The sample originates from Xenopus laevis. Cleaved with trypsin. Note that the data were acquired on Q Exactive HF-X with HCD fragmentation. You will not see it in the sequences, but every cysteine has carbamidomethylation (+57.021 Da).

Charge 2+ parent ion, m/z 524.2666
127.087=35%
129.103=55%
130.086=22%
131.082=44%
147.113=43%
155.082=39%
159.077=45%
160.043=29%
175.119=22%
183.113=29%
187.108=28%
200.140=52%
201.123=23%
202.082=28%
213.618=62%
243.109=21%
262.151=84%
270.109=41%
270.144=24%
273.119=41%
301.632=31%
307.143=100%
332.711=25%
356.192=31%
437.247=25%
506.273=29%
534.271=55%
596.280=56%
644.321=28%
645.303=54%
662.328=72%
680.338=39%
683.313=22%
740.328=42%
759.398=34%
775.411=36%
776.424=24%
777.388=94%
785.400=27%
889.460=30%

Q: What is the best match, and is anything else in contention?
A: ASNIQNICK
Probability: 99%

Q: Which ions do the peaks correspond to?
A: 129.10 is y1-H2O, 130.09 is y1-NH3, 131.08 is a2, 147.11 is y1, 159.08 is b2, 273.12 is b3, 307.14 is y2, 356.19 is internal NIQ, 534.27 is y4, 645.30 is y5-NH3, 662.33 is y5, 775.41 is y6, 889.46 is y7

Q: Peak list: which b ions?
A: b2 and b3.

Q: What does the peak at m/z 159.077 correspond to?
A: Identity of m/z 159.077: b2 - the first 2 residues (AS), charge 1+.

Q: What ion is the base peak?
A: m/z 307.143 is assigned as y2, that is, the last 2 residues (CK), charge 1+.